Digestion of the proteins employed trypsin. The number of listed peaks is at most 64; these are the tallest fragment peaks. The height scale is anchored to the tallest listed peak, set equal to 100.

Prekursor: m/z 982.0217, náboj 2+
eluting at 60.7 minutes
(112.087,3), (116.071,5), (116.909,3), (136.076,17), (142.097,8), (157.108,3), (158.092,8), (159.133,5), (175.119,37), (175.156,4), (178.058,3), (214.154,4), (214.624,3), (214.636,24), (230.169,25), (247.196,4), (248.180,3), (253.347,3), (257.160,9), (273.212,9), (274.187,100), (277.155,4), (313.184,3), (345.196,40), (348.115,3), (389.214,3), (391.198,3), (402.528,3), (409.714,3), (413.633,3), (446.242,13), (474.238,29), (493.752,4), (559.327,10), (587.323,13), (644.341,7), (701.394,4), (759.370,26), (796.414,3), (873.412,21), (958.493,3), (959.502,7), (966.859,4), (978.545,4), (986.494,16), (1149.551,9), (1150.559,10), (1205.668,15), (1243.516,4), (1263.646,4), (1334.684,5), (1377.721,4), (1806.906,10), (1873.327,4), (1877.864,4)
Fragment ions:
- 175.119: y1 +R
- 274.187: y2 +V
- 389.214: y3 +D
- 701.394: y6 +AQL
- 345.196: b1 +(tmt)-D
- 474.238: b2 +E
- 587.323: b3 +L
- 644.341: b4 +G
- 759.370: b5 +D
- 873.412: b6 +N
- 986.494: b7 +L
- 1149.551: b8 +Y
- 157.108: y1-H2O
- 158.092: y1-NH3
- 257.160: y2-NH3
- 446.242: a2
- 559.327: a3
- 277.155: internal LY
- 313.184: internal IAQ
- 391.198: internal NLY
- 112.087: immonium R-NH3
- 136.076: immonium Y
- 230.169: tag ion
- 1150.559: b8 iso1
ID: (tmt)-DELGDNLYIAQLDVR
Reliability: firm
Modifications: a TMT 6/10/11-plex tag on the N-terminus | Calculated mass: 1962.0261 Da | Explained intensity: 72% | Backbone bonds with an ion: 12 of 14 | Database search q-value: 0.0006 | Precursor neutral mass: 1962.029 Da